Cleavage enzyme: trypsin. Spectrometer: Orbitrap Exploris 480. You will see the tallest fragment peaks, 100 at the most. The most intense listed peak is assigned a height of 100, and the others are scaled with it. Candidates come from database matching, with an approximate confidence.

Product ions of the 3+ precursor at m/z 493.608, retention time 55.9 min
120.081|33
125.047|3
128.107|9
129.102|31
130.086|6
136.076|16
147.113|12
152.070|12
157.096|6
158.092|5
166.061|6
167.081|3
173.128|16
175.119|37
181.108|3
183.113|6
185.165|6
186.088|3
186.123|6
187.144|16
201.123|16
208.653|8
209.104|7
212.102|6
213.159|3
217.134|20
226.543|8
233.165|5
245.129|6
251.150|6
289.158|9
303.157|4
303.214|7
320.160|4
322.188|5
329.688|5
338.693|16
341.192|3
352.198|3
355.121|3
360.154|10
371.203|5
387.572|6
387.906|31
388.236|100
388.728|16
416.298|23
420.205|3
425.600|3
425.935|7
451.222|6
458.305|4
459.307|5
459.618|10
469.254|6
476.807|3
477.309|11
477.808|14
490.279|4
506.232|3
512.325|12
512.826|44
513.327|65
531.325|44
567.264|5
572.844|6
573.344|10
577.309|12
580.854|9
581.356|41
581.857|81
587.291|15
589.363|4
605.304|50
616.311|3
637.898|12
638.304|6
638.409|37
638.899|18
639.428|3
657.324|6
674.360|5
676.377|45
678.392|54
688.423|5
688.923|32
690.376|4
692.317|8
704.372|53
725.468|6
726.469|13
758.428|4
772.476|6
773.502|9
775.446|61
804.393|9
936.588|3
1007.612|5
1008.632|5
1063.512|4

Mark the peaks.
| m/z | ion |
|---|---|
| 120.081 | imm F |
| 158.092 | y1-NH3 |
| 175.119 | y1 |
| 208.653 | y3^2 |
| 303.157 | b5^2 |
| 303.214 | y2 |
| 360.154 | int PFD |
| 371.203 | b3 |
| 416.298 | y3 |
| 490.279 | int RFSV |
| 506.232 | int DRFS |
| 531.325 | y4 |
| 577.309 | a5 |
| 587.291 | b5-H2O |
| 605.304 | b5 |
| 676.377 | a6 |
| 678.392 | y5 |
| 690.376 | y11^2 |
| 704.372 | b6 |
| 775.446 | y6 |
| 1063.512 | b9 |

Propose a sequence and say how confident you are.
VDRFSVPFDLKR, secure

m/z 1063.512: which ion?
The peak at m/z 1063.512 comes from b9, that is, the first 9 residues (VDRFSVPFD), charge 1+.

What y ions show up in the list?
y1, y2, y3, y4, y5, y6 and y11.

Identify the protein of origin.
Iron only hydrogenase large subunit (Ferpe_0857, H9UBS8), residues 344 to 355.